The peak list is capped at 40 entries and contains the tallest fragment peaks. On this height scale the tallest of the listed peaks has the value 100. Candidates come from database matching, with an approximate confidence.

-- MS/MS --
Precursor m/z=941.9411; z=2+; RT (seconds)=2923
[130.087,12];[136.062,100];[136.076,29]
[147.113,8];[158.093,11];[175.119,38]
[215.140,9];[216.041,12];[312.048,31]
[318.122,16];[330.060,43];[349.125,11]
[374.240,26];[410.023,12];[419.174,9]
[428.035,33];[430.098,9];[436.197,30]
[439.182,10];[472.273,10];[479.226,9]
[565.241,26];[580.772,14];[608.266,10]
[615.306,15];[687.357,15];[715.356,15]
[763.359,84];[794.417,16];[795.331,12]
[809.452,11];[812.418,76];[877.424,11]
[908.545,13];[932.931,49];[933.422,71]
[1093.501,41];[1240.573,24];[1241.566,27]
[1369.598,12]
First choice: ELDREFGQLTEETC[+57.0215]R
Probability correct: 90%
Mods: carbamidomethylation on C14; Calculated mass: 1881.8527 Da; Share of listed intensity explained: 47%; Backbone bonds with an ion: 9 of 14; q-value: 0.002; Measured neutral mass: 1881.868 Da; Residues whose order the peaks leave open: L2-D3, G7-L9, T10-E11, T13-C14
Peak labels:
* 175.119 = y1
* 436.197 = y3
* 565.241 = y4
* 795.331 = y6
* 1093.501 = y9
* 1240.573 = y10
* 1369.598 = y11
* 763.359 = y12++
* 877.424 = y14++
* 158.093 = y1-NH3
* 318.122 = y2-NH3
* 419.174 = y3-NH3
* 479.226 = b8-H2O++
* 215.140 = a2
* 932.931 = parent-H2O++
* 933.422 = parent-NH3++
* 1241.566 = y10 iso1

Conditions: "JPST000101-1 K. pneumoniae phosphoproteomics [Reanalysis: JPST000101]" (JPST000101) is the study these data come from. In terms of species, the sample is from Klebsiella pneumoniae. Digestion protease: trypsin. The spectra were recorded on TripleTOF 5600.